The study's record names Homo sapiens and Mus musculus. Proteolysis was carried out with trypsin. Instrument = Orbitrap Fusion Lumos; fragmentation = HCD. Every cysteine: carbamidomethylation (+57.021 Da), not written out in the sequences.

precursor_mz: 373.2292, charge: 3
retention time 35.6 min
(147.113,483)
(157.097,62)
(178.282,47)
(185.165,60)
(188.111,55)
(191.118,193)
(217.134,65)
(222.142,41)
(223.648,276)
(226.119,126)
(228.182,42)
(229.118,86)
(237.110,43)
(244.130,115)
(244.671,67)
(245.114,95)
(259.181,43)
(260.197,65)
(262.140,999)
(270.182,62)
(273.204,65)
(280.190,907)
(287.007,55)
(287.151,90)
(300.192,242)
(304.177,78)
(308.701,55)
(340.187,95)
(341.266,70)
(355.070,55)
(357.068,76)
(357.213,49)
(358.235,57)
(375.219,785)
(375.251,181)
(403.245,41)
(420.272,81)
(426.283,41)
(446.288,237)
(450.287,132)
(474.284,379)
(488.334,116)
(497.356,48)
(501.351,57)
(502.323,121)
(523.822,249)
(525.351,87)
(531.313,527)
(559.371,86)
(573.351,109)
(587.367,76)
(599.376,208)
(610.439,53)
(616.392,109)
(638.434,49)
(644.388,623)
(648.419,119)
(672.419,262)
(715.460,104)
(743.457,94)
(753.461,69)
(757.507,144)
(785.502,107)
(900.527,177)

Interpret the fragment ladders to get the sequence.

For precursor m/z 373.2292 and charge 3+: neutral mass 1116.666 Da.

y series, C-terminal end first, starting from the mass of water plus a proton (19.018):
y1 147.113: +128.095 = K
y2 262.140: +115.027 = D
y? 531.313: +269.173 = a gap that fits L/I + R (order open)
The whole peptide (MH+) lies 586.36 above the last y ion, matching a gap (residues unknown)

For the b series, read from the N-terminus and start from a proton (1.007):
b? 474.284: +473.277 = a gap (residues unknown)
b? 587.367: +113.083 = L/I
b? 644.388: +57.021 = G
b? 743.457: +99.069 = V
Gap between the last b ion and the whole peptide (MH+, less water): 356.21 = a gap (residues unknown)

Given the precursor mass, the b ion at 743.457 and the y ion at 262.140 break bonds that are 113.08 apart: L/I

These singly charged ions give only part of the sequence: [473.277]LGVLDK. Read L as L or I.

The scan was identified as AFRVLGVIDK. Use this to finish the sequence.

473.277 = AFRV (calculated 473.275)
Its calculated mass is 1116.666 Da, and the precursor gives 1116.666.

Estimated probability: 0.99
Peaks accounted for: 147.11 (y1) | 262.14 (y2) | 531.31 (y5) | 450.29 (y8^2+) | 523.82 (y9^2+) | 188.11 (b3^2+) | 474.28 (b4) | 587.37 (b5) | 644.39 (b6) | 743.46 (b7) | 244.13 (y2-18) | 245.11 (y2-17) | 357.21 (y3-18) | 191.12 (a2) | 446.29 (a4) | 559.37 (a5) | 616.39 (a6) | 715.46 (a7) | 157.10 (internal-GV) | 229.12 (internal-ID) | 270.18 (internal-VLG) | 304.18 (internal-FR) | 403.25 (internal-FRV) | 426.28 (internal-RVLG)